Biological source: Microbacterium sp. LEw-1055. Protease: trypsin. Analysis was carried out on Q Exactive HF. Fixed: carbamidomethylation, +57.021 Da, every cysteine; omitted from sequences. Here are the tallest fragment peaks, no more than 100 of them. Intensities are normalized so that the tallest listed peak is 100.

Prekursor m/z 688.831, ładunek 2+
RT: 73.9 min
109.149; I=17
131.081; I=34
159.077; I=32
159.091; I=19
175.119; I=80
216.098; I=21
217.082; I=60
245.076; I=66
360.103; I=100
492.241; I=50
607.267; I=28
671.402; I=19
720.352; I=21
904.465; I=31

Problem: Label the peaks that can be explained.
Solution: 175.119 is y1; 492.241 is y4; 607.267 is y5; 720.352 is y6; 904.465 is y8; 245.076 is b2; 360.103 is b3; 217.082 is a2

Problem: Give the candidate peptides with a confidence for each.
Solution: DEDLALIDTSER, probability 0.99